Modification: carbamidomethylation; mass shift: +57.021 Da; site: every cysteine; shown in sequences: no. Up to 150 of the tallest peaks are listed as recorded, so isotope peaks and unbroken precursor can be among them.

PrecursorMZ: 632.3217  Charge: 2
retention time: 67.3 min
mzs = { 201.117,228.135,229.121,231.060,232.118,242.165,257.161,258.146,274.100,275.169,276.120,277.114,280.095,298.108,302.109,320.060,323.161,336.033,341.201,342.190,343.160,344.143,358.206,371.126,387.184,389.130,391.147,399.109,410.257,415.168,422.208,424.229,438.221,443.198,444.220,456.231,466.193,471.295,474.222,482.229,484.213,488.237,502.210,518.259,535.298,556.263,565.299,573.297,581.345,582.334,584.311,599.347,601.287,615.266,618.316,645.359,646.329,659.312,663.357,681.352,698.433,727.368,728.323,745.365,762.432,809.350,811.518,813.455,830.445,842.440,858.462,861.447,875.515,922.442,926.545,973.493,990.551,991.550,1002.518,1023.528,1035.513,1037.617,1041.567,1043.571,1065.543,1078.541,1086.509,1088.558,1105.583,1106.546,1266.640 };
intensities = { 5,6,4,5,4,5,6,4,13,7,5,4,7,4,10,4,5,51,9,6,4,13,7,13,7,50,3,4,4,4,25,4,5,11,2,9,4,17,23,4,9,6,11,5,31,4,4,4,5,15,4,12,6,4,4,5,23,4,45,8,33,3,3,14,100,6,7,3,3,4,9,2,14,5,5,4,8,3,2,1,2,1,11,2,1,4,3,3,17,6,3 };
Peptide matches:
- SADDIVQLM[Oxidation]QK, 0.99
Modified residues: oxidation on M9
Elemental formula: C52H90N14O20S
Intensity explained: 55%
Precursor neutral mass: 1262.629 Da
Stretches of unproven order: S1-A2, Q10-K11
Labelled peaks:
- int(VQ), 228.135
- int(DI), 229.121
- y2-H2O, 257.161
- y2-NH3, 258.146
- b3, 274.100
- y2, 275.169
- b4-H2O, 371.126
- b4, 389.130
- y3, 422.208
- y4-CH4SO, 471.295
- a5, 474.222
- b5-H2O, 484.213
- b5, 502.210
- y4-NH3, 518.259
- y4, 535.298
- b6, 601.287
- y5-NH3, 646.329
- y5, 663.357
- y6, 762.432
- b8, 842.440
- y7-NH3, 858.462
- y7, 875.515
- y8-NH3, 973.493
- y8, 990.551
- y8 13C, 991.550
- y9-CH4SO, 1041.567
- y9-NH3, 1088.558
- y9, 1105.583

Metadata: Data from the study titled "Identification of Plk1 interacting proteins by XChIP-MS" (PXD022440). The sample under study is from Xenopus laevis. Sample details: material: chromatin immunoprecipitate from sperm nuclei replicated in egg extract; extract: formaldehyde cross-linked chromatin immunoprecipitation, in-gel tryptic digest. Proteins were digested with trypsin. MS used: TripleTOF 4600.